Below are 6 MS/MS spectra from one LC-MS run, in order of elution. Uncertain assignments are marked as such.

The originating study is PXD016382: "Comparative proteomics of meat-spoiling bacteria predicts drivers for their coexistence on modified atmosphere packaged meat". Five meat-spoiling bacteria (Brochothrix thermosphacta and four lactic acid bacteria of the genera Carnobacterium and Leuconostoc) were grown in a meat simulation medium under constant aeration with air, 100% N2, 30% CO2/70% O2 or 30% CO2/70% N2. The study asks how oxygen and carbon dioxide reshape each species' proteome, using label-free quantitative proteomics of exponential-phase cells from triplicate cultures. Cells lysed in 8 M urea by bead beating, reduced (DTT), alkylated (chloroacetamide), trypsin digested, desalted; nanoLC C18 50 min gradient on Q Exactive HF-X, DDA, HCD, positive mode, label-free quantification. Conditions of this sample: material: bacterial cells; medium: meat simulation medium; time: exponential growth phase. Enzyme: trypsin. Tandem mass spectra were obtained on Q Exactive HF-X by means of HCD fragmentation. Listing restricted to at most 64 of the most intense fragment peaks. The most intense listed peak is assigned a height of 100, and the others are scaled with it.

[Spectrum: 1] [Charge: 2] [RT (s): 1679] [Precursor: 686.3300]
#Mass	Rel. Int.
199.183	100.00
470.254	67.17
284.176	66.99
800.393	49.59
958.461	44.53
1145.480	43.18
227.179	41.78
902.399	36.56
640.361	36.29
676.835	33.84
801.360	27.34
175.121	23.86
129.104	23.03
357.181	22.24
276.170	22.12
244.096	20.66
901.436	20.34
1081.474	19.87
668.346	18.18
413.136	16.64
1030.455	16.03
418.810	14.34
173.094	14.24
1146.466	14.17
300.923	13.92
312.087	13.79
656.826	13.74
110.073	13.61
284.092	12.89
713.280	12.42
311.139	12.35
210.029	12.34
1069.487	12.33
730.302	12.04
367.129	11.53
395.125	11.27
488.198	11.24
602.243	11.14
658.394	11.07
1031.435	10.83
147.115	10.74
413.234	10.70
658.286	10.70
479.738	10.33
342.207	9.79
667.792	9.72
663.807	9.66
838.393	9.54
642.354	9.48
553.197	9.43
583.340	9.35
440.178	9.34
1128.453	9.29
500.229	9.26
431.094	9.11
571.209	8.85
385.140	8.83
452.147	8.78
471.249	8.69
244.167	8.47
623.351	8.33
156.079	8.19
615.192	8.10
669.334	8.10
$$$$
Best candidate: IIDGATAQNAM[Oxidation]NH
Confidence in the match: 99%
Residues whose order the peaks leave open: G4-A7, A10-N12
Identified fragments: 199.183 = a2, 1145.480 = y11, 227.179 = b2, 357.181 = int. IDGA, 244.096 = int. DGA, 1081.474 = y11-CH4SO, 1030.455 = y10, 110.073 = immonium H, 713.280 = y6-NH3, 730.302 = y6, 488.198 = y4, 602.243 = y5, 342.207 = b3, 838.393 = y8-CH4SO, 642.354 = b7, 1128.453 = y11-NH3, 156.079 = y1

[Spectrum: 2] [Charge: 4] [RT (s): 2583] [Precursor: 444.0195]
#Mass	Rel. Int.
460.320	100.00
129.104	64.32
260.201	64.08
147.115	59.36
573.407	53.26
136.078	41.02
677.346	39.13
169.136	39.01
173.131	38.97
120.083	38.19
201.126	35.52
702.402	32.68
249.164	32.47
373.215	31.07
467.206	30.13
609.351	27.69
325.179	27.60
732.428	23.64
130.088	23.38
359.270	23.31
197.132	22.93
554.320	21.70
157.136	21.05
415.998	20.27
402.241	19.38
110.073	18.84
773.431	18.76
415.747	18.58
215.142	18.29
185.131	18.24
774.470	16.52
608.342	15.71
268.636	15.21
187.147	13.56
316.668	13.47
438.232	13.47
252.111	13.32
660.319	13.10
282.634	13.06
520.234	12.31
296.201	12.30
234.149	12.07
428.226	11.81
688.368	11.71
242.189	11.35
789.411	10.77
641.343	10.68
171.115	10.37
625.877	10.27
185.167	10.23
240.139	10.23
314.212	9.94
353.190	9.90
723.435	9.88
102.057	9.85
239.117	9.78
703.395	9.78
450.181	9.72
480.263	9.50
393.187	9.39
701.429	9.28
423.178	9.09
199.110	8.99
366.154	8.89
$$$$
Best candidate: IPVGTVVHNIELKPEK
Confidence in the match: 80%
Identified fragments: 129.104 = y1-H2O, 147.115 = y1, 373.215 = y3, 732.428 = y13^2+, 130.088 = y1-NH3, 554.320 = y9^2+, 415.998 = y15^4+ M+1, 110.073 = immonium H, 415.747 = y15^4+, 102.057 = immonium E

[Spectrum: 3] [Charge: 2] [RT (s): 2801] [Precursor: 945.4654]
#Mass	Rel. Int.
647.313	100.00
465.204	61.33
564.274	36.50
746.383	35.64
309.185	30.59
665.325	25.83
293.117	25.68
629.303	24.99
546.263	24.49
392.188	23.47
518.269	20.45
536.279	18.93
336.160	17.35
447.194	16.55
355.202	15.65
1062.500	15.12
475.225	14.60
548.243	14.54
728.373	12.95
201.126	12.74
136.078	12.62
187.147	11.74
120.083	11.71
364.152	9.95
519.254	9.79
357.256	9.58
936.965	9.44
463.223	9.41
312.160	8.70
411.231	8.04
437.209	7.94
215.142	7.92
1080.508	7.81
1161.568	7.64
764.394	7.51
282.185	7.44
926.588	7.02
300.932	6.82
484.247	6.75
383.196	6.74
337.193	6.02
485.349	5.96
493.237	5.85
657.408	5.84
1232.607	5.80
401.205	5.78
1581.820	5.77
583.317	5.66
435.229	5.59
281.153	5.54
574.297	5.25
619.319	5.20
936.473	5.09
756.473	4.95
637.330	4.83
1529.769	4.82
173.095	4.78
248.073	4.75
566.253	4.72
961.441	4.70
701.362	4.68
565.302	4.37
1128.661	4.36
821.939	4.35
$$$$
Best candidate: TLEEGQAVTFE[Dehydrated]VEDGQR
Confidence in the match: 15%
Also possible: TLEEGQAVTFEVE[Dehydrated]DGQR (15%)
These differ only in where the modification sits.
Identified fragments for the leading candidate: 1062.500 = y9, 187.147 = a2, 120.083 = immonium F, 215.142 = b2, 1161.568 = y10, 1232.607 = y11, 961.441 = y8

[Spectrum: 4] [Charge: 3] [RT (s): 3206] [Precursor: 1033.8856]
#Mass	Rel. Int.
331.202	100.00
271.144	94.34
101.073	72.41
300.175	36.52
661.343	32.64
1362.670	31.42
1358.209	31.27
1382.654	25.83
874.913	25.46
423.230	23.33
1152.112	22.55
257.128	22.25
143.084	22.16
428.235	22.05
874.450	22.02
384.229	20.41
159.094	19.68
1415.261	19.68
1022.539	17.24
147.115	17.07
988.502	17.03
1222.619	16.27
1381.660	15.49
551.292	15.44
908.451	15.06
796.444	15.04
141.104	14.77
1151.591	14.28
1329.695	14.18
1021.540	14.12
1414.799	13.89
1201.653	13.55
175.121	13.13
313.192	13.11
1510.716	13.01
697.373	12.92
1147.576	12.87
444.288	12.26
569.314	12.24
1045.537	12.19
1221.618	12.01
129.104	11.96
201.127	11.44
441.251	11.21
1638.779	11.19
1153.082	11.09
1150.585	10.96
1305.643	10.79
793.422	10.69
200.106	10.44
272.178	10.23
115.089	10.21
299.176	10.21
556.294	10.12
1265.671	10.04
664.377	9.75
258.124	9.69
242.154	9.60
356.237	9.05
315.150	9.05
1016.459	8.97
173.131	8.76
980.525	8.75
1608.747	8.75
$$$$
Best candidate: AAQLGQQVTLIEKENLGGTC[Carbamidomethyl]LNVGC[Carbamidomethyl]IPSK picked at isotope +1
Confidence in the match: 99%
Residues whose order the peaks leave open: T9-I11, E12-L16, G18-T19, C20-L21, N22-V23, G24-C25, P27-S28
Identified fragments: 331.202 = y3, 271.144 = b3, 101.073 = immonium Q, 661.343 = y6, 1362.670 = y13, 1358.209 = y25^2+, 1152.112 = y21^2+, 257.128 = int. QQ, 143.084 = b2, 874.450 = y8, 384.229 = b4, 147.115 = y1, 988.502 = y18^2+, 796.444 = b8, 1329.695 = y24^2+, 313.192 = y3-H2O, 697.373 = b7, 1147.576 = y10, 444.288 = y4, 569.314 = b6, 129.104 = y1-H2O, 201.127 = int. VT, 441.251 = b5, 1305.643 = y12, 200.106 = int. AQ, 115.089 = a2, 299.176 = int. QLG, 1265.671 = y23^2+, 242.154 = int. QL, 356.237 = a4, 173.131 = int. VT-CO

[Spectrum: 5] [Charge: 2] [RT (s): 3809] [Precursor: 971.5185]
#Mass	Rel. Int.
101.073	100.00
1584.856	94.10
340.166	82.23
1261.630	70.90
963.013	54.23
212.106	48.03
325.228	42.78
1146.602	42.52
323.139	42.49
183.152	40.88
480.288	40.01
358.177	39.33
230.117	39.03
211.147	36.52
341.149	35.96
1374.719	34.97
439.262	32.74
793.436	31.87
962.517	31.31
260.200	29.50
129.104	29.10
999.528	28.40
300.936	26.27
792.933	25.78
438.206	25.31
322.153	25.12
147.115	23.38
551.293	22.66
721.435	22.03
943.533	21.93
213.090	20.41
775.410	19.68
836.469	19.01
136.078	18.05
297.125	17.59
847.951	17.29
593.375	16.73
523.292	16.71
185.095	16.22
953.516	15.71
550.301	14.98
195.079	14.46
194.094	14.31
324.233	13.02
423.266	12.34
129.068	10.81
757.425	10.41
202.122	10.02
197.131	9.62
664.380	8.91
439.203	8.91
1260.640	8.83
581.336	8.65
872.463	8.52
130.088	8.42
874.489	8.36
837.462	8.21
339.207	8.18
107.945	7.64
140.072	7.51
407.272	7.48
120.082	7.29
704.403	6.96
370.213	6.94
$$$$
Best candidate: QTQPLLDFYN[Deamidated]QLGYLK
Confidence in the match: 99%
Residues whose order the peaks leave open: Q1-T2, P4-L5
Identified fragments: 101.073 = a1, 1584.856 = y13, 340.166 = b3-H2O, 1261.630 = y10, 963.013 = precursor-H2O^2+ M+1, 212.106 = b2-H2O, 1146.602 = y9, 183.152 = int. PL-CO, 480.288 = y4, 358.177 = b3, 230.117 = b2, 211.147 = int. PL, 341.149 = b3-NH3, 1374.719 = y11, 439.262 = int. PLLD, 793.436 = y13^2+ M+1, 962.517 = precursor-H2O^2+, 260.200 = y2, 129.104 = y1-H2O, 999.528 = y8, 792.933 = y13^2+, 438.206 = b4-NH3, 147.115 = y1, 551.293 = b5-NH3, 721.435 = y6, 213.090 = b2-NH3, 836.469 = y7, 136.078 = immonium Y, 847.951 = y14-H2O^2+, 593.375 = y5, 550.301 = b5-H2O, 324.233 = int. PLL, 423.266 = y3, 202.122 = a2, 664.380 = b6-NH3, 130.088 = y1-NH3, 339.207 = int. QPL, 120.082 = immonium F, 704.403 = y6-NH3

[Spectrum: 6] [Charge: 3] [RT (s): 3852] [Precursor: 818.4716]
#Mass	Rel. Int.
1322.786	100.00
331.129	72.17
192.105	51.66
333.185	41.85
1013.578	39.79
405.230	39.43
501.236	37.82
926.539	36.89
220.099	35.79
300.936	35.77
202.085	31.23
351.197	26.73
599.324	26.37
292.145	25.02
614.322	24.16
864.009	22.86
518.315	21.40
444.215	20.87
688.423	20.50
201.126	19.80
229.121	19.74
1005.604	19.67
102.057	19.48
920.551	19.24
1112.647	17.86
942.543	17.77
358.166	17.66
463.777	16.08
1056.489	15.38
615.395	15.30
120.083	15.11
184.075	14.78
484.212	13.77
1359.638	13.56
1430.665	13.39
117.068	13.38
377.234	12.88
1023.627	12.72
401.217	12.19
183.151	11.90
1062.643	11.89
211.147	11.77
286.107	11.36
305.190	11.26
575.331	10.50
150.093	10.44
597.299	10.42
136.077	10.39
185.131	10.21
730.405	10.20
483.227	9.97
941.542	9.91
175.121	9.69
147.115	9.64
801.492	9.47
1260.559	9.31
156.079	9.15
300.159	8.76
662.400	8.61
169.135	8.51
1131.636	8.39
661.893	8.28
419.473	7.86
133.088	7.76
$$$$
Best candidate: [Carbamidomethyl]-SGELGILPGHIPLVSPVDIDIVR
Confidence in the match: 75%
Identified fragments: 1322.786 = y12, 331.129 = b3, 1013.578 = y9, 405.230 = int. LPGH, 501.236 = b5, 926.539 = y8, 202.085 = b2, 292.145 = int. PGH, 614.322 = b6, 864.009 = y16^2+, 444.215 = b4, 201.126 = int. DI-CO, 229.121 = int. DI, 1005.604 = y19^2+, 102.057 = immonium E, 920.551 = y17^2+, 1112.647 = y10, 463.777 = y8^2+, 615.395 = y5, 184.075 = b2-H2O, 117.068 = a1, 183.151 = int. LP-CO, 211.147 = int. LP, 483.227 = b5-H2O, 175.121 = y1, 300.159 = int. GEL, 662.400 = y12^2+ M+1, 1131.636 = b11, 661.893 = y12^2+